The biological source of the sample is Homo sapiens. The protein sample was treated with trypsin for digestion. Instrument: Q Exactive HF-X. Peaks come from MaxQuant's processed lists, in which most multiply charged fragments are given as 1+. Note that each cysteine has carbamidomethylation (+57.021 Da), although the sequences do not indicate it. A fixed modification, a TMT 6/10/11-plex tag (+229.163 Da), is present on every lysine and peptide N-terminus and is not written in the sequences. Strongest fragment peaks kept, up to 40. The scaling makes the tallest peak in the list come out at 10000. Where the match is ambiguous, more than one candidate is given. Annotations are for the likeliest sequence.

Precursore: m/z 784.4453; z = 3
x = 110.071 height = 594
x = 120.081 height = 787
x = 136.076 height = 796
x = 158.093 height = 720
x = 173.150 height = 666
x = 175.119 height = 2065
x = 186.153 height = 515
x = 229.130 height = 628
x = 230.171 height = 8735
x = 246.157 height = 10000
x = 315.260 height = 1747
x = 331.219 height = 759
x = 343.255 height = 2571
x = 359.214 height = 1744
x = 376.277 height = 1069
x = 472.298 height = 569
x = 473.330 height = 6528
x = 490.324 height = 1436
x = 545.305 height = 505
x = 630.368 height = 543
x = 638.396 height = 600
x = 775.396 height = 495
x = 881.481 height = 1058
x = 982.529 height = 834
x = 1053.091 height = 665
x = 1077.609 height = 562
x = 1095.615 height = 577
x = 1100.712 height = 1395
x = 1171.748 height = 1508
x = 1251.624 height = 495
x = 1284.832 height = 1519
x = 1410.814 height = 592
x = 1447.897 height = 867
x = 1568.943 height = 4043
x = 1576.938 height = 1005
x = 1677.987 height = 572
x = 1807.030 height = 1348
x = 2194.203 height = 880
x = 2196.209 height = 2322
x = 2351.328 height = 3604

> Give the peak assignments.
136.076 (imm(Y)) | 158.093 (y1-NH3+) | 175.119 (y1+) | 229.130 (y2-NH3+) | 230.171 (cleaved tag) | 246.157 (y2+) | 331.219 (a1+) | 359.214 (b1+) | 472.298 (b2+) | 545.305 (y5+) | 630.368 (b4+) | 775.396 (y7+) | 881.481 (y14-NH3++) | 1100.712 (b6+) | 1171.748 (b7+) | 1251.624 (y11+) | 1284.832 (b8+) | 1447.897 (b9+) | 1576.938 (b10+) | 1677.987 (b11+) | 1807.030 (b12+) | 2351.328 (parent+)

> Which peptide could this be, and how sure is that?
ELTGLKALYETELADAR (confident)

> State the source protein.
Lamin-B1 (LMNB1, P20700), residues 74 to 90.

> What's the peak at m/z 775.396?
The peak at m/z 775.396 is the ion y7+, which here means the last 7 residues (TELADAR), charge 1+.